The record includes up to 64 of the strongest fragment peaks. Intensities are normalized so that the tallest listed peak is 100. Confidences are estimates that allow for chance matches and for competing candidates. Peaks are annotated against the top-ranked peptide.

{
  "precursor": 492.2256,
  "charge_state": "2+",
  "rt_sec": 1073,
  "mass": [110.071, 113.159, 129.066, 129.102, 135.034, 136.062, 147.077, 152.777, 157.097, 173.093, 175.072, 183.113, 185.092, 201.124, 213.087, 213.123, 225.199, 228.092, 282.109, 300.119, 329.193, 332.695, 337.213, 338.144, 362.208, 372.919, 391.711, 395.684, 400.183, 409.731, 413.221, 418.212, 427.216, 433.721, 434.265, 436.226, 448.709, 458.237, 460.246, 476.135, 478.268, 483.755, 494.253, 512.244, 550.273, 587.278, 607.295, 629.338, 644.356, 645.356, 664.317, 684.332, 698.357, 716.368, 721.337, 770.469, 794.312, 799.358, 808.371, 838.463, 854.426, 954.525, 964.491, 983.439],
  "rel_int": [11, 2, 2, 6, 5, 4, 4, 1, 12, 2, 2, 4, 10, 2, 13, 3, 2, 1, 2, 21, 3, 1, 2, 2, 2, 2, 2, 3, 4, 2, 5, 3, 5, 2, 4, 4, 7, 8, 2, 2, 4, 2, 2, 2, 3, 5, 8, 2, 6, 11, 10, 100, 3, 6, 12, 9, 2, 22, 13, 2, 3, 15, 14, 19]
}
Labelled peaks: y2 +PG at 173.093; y3 +R at 329.193; y4 +E at 458.237; y5 +E at 587.278; y6 +P at 684.332; y7 +D at 799.358; y7++ at 400.183; y8++ +P at 448.709; b2 +SP at 185.092; b3 +D at 300.119; b3-H2O at 282.109; a2 at 157.097; p at 983.439; int PD at 213.087; int PEER at 512.244
Putative peptide: SPDPEERPG (99%)
Formula: C40H62N12O17; Calculated monoisotopic mass: 982.4356 Da; Precursor error: +1.1 ppm; Matched intensity: 51%; Cleavages seen: 7 of 8; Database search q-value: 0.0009; From protein: Golgi resident protein GCP60 (ACBD3, Q9H3P7); Position in protein: 20-28; Taxon: Homo sapiens

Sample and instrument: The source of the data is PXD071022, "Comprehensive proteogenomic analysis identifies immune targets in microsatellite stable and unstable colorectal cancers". Taxon: Homo sapiens. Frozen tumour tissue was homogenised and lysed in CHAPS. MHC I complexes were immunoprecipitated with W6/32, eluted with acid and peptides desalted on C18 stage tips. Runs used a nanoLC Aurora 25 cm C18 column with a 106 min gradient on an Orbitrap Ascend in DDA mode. The peptides were not produced by a protease digestion step. Tandem mass spectra were obtained on Orbitrap Ascend.